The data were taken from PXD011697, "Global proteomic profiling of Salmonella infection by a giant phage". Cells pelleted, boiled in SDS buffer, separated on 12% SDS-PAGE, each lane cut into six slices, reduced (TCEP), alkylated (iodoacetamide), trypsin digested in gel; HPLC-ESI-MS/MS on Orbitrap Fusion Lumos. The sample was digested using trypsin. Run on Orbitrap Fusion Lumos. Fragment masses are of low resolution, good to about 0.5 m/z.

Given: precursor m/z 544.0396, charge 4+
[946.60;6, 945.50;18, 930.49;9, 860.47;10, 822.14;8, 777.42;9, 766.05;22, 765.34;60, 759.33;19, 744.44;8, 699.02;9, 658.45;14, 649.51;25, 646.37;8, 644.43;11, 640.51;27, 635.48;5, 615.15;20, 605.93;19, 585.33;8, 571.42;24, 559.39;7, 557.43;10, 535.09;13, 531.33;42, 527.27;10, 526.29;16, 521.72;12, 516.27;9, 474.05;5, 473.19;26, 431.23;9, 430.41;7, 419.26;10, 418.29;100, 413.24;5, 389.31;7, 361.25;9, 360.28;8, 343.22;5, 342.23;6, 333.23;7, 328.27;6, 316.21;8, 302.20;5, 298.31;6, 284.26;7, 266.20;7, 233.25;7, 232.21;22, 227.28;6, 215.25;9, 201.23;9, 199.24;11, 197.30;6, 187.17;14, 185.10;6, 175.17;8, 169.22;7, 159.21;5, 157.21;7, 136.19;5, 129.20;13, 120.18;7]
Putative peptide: LFIHHQ(+0.98)PAPVSSVDLLGEGR (prob. 75%) / anything else (prob. 25%)
Observed mass: 2172.129 Da
Peak assignments: 175.17 -> y1+ | 232.21 -> y2+ | 361.25 -> y3+ | 418.29 -> y4+ | 531.33 -> y5+ | 266.20 -> y5++ | 644.43 -> y6+ | 777.42 -> b6+ | 389.31 -> b6++ | 521.72 -> b9++ | 571.42 -> b10++ | 658.45 -> b12++ | 765.34 -> b14++ | 822.14 -> b15++ | 157.21 -> y1-H2O+ | 557.43 -> y11-H2O++ | 649.51 -> b12-H2O++ | 473.19 -> b8++ or y9++ | 605.93 -> b11-H2O++ or y12-H2O++ | 615.15 -> y12++ or b11++ | 699.02 -> y14++ or b13-H2O++ | 945.50 -> y9+ or b8+ | 120.18 -> Imm-F | 419.26 -> y4+ M+1